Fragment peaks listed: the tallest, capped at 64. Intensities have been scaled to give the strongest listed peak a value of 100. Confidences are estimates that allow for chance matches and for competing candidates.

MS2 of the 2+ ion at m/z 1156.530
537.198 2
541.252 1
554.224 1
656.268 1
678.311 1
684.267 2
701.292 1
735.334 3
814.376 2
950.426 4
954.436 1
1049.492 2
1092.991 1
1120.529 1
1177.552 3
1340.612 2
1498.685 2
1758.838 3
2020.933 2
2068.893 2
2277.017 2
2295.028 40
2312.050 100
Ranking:
- QYFDFLSAYGAVSQGHC[Carbamidomethyl]HPK, 99%
Formula: C105H146N28O30S; Monoisotopic mass: 2311.0480 Da; Intensity explained: 75%; Backbone bonds with an ion: 13 of 19; Organism: Mus musculus; Neutral mass: 2311.045 Da; Residues the ladder does not order: Q1-Y2, F3-D4, S7-A8, S13-Q14, C17-H18, P19-K20
Marked peaks:
m/z 541.252: y4
m/z 678.311: y5
m/z 735.334: y6
m/z 950.426: y8
m/z 1049.492: y9
m/z 1120.529: y10
m/z 1177.552: y11
m/z 1340.612: y12
m/z 1498.685: y14
m/z 1758.838: y16
m/z 2020.933: y18
m/z 554.224: b4
m/z 701.292: b5
m/z 814.376: b6
m/z 2068.893: b18
m/z 537.198: b4-NH3
m/z 684.267: b5-NH3
m/z 954.436: b8-H2O
m/z 2312.050: p

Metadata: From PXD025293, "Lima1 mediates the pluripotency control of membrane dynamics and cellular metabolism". Biological source: Mus musculus. Sample conditions: treatment: proximity-dependent biotinylation of Lima1 interactors; extract: anti-biotin antibody enrichment of biotinylated peptides. The proteins had been digested by trypsin. Spectra from timsTOF Pro. Fragment peaks have been charge-reduced to 1+ wherever their charge could be determined.